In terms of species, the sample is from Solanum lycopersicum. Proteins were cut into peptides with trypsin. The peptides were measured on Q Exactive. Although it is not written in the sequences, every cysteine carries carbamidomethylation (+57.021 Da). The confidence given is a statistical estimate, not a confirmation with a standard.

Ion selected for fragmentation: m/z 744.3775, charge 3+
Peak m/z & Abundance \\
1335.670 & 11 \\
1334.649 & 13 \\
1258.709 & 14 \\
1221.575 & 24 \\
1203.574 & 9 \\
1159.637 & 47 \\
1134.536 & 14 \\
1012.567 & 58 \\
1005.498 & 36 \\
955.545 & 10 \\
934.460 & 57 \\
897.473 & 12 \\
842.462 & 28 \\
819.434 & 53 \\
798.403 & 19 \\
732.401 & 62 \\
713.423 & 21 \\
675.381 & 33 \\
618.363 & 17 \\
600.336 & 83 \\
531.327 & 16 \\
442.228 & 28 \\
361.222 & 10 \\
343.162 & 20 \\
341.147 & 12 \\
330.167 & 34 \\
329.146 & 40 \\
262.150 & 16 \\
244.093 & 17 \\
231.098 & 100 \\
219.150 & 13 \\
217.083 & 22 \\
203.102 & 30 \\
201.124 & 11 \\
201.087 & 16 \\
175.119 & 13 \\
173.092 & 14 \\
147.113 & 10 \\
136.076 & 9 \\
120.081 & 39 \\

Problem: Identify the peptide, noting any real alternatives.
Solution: AEQLINEVLSEADSGGSGLVSR - 0.99

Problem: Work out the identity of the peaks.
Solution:
175.119: y1
262.150: y2
361.222: y3
531.327: y5
618.363: y6
675.381: y7
732.401: y8
819.434: y9
934.460: y10
1005.498: y11
1134.536: y12
1221.575: y13
1334.649: y14
201.087: b2
329.146: b3
442.228: b4
798.403: b7
897.473: b8
1203.574: y13-H2O
173.092: a2
201.124: internal LS
217.083: internal SE
244.093: internal NE
330.167: internal LSE
343.162: internal NEV